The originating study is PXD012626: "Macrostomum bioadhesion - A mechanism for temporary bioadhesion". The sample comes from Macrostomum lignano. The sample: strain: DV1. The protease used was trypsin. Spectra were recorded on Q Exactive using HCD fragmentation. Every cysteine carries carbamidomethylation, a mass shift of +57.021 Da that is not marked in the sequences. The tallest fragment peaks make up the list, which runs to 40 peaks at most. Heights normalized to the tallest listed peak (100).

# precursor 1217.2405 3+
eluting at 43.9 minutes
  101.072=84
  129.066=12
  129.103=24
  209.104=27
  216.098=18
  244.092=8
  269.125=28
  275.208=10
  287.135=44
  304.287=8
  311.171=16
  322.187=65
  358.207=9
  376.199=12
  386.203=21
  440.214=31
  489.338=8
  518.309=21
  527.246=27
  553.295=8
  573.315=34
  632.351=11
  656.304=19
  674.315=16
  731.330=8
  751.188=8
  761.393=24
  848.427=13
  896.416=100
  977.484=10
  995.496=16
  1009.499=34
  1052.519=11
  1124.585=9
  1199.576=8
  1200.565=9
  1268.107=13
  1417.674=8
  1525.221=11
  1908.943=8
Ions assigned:
- y(2), 275.208
- y(4), 489.338
- y(10), 1124.585
- y(27) 2+, 1525.221
- b(3), 287.135
- b(4), 386.203
- y(1)-H2O, 129.103
- b(3)-H2O, 269.125
- a(4), 358.207
- Q immonium, 101.072
Best match: ASQVSQSEDAICELSHPSEIEVEGSQAYETIKK
Reliability: tentative, 60%